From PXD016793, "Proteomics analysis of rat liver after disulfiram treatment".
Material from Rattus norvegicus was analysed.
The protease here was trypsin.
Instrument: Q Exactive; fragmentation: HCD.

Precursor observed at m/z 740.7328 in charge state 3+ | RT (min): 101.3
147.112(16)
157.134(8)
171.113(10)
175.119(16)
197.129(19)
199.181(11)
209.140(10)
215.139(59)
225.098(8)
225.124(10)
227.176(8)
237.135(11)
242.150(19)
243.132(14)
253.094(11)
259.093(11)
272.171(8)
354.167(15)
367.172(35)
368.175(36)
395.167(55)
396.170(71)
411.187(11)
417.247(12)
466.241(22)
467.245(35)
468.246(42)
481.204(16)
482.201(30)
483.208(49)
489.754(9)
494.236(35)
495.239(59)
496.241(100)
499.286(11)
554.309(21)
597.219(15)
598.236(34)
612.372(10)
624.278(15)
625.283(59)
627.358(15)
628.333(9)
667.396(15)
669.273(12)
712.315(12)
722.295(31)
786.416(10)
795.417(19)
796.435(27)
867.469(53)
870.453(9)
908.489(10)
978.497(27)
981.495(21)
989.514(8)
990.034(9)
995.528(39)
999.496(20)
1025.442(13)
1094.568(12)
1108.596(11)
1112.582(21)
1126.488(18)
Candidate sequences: {"EIEELKQELIQAEIHNGVK": 0.99}
Modifications: none; Chemical formula: C97H162N26O33; Monoisotopic mass: 2219.1798 Da; Precursor mass error: -1.4 ppm; Backbone bonds with an ion: 11 of 18; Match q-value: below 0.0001; Source protein: Aminoacyl tRNA synthetase complex-interacting multifunctional protein 1 (Aimp1, Q4G079); Protein positions: 73-91; Neutral mass: 2219.177 Da
Labelled peaks:
215.139	a2
867.469	y8
483.208	b4-H2O
995.528	y9
494.236	internal EIHN
796.435	y7
978.497	y9-NH3
981.495	b8-H2O
1112.582	b9
554.309	y5
999.496	b8
147.112	y1
667.396	y6
354.167	b3-H2O
243.132	b2
1094.568	b9-H2O
417.247	y4
499.286	internal ELKQ
1108.596	y10
225.124	b2-H2O
870.453	b7
489.754	y9-NH3++